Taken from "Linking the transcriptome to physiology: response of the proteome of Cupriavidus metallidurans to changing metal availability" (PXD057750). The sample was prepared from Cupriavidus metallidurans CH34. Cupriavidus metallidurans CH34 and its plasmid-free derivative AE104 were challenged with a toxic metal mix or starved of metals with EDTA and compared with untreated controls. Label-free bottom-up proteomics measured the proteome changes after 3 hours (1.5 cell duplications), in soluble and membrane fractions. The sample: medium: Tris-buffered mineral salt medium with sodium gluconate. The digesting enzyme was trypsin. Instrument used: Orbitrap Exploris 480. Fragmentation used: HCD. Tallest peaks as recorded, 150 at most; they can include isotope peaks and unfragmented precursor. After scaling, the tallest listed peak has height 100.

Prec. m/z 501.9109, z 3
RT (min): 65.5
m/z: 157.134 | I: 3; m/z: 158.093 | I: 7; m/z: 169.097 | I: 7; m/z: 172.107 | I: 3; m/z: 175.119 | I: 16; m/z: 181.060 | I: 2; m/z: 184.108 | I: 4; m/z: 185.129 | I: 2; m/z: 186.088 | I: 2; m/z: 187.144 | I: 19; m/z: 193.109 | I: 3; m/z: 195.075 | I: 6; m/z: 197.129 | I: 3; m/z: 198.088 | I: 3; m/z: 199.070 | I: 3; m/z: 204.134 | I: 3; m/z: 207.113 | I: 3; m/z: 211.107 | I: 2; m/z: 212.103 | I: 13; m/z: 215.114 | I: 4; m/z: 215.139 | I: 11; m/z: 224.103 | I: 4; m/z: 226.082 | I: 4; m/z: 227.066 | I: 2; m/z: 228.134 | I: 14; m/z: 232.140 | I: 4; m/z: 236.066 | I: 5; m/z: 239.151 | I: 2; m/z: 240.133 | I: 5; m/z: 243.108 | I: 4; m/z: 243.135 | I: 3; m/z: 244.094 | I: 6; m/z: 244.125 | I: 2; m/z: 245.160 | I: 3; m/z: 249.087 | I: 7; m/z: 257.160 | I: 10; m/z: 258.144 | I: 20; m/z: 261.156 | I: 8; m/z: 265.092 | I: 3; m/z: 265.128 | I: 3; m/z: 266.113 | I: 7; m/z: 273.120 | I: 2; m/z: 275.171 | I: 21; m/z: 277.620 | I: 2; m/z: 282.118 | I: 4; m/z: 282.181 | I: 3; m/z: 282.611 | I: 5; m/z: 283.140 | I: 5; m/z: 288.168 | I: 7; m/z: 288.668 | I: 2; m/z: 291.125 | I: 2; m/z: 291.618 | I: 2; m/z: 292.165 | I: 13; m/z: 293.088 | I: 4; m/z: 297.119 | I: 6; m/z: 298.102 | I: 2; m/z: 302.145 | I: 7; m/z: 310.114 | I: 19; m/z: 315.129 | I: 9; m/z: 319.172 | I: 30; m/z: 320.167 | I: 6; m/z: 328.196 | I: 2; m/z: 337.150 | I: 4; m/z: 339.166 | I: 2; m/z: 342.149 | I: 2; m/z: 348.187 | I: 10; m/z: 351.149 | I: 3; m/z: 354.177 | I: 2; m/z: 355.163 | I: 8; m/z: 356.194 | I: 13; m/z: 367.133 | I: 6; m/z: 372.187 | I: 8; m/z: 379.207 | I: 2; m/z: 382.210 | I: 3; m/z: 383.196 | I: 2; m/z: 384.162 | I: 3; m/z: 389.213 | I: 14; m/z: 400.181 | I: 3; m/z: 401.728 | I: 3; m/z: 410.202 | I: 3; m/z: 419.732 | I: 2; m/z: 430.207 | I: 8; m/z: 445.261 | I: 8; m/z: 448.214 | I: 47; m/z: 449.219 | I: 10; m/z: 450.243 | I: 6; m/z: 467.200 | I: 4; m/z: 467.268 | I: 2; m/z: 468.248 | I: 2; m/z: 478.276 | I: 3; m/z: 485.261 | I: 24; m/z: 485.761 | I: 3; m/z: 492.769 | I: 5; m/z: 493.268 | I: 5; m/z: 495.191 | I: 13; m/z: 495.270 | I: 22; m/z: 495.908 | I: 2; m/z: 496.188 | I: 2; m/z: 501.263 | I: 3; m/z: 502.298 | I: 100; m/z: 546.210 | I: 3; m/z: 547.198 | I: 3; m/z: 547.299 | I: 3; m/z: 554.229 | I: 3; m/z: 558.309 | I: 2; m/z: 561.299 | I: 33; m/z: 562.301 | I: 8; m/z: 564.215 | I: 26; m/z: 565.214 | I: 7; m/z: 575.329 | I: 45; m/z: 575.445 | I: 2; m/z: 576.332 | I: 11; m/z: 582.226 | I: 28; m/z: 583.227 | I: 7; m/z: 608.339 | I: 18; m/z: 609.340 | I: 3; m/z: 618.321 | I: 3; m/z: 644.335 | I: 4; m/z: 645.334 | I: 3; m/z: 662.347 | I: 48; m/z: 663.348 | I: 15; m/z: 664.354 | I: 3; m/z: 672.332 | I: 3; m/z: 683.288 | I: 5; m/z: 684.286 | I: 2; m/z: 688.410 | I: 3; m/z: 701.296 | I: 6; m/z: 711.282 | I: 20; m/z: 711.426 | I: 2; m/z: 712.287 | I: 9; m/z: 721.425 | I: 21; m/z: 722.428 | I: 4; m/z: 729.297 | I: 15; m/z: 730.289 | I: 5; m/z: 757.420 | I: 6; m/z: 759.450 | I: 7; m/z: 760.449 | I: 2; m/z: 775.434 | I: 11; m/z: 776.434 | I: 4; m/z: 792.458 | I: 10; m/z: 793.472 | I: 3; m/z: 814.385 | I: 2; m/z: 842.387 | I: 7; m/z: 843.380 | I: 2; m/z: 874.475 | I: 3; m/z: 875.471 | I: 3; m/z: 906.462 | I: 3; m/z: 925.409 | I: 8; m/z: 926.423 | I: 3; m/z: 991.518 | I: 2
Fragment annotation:
m/z 175.119: y1+
m/z 232.140: y2+
m/z 319.172: y3+
m/z 448.214: y4+
m/z 561.299: y5+
m/z 662.347: y6+
m/z 775.434: y7+
m/z 310.114: b2+
m/z 367.133: b3+
m/z 495.191: b4+
m/z 582.226: b5+
m/z 291.618: b5++
m/z 729.297: b6+
m/z 842.387: b7+
m/z 158.093: y1-NH3+
m/z 215.114: y2-NH3+
m/z 302.145: y3-NH3+
m/z 430.207: y4-H2O+
m/z 644.335: y6-H2O+
m/z 757.420: y7-H2O+
m/z 991.518: y9-H2O+
m/z 564.215: b5-H2O+
m/z 282.611: b5-H2O++
m/z 711.282: b6-H2O+
m/z 925.409: b8-H2O+
m/z 282.118: a2+
m/z 467.200: a4+
m/z 554.229: a5+
m/z 701.296: a6+
m/z 814.385: a7+
m/z 495.908: precursor-H2O+++
m/z 186.088: int GQ
m/z 187.144: int LT-CO
m/z 197.129: int LT-H2O
m/z 215.139: int LT
m/z 243.135: int LE
m/z 273.120: int GQS
m/z 449.219: y4+ isotope
m/z 562.301: y5+ isotope
m/z 565.214: b5-H2O+ isotope
m/z 583.227: b5+ isotope
m/z 645.334: y6-H2O+ isotope
m/z 663.348: y6+ isotope
m/z 664.354: y6+ 2nd isotope
m/z 712.287: b6-H2O+ isotope
m/z 776.434: y7+ isotope
Possible peptides:
  [+57.0215]-DHGQSFLTLESGR - weak, 45%
  DH[+57.0215]GQSFLTLESGR - very weak, 30%
The fragments leave the site open.